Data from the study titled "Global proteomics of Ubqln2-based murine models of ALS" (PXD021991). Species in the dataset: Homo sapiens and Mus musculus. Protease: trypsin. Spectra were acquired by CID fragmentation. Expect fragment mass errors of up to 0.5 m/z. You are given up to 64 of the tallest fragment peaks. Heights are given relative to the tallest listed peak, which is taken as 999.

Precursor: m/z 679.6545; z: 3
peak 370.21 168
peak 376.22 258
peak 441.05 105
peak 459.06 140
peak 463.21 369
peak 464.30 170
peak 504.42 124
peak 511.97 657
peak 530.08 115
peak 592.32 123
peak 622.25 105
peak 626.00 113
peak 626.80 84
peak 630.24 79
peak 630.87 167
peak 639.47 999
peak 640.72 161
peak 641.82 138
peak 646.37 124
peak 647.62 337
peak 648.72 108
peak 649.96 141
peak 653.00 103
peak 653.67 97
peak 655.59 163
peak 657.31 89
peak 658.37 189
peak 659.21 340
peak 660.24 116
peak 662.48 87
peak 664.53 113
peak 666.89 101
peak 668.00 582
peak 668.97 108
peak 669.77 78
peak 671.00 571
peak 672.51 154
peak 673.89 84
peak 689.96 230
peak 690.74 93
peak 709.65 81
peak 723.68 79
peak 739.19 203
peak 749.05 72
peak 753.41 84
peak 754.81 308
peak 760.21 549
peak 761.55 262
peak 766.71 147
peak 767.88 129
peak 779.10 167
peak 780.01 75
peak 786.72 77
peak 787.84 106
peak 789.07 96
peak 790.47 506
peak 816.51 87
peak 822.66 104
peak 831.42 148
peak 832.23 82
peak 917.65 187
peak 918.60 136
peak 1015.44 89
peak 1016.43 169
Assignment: [Acetyl]-AESEAETPGTPGEFESK[TMT6plex] (99%)
Elemental formula: C84[13C]4H134N19[15N]O35; Bond coverage: 9 of 16; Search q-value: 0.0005; Neutral mass: 2035.942 Da; Stretches of unproven order: A1-E4, P8-T10, P11-E13
Marked peaks: y1+ +K[TMT6plex] at 376.22 | y2+ +S at 463.21 | y3+ +E at 592.32 | y7++ at 511.97 | y10++ +PGT at 639.47 | y11++ +T at 689.96 | y12++ +E at 754.81 | b4+ at 459.06 | b5+ +A at 530.08 | b6+ +E at 659.21 | b7+ +T at 760.21 | b10+ +PGT at 1015.44 | b13++ +PGE at 649.96 | b14++ +F at 723.68 | b15++ +E at 787.84 | b16++ +S at 831.42 | y10-H2O++ at 630.24 | b4-H2O+ at 441.05 | precursor-H2O+++ at 673.89 | b6+ 13C at 660.24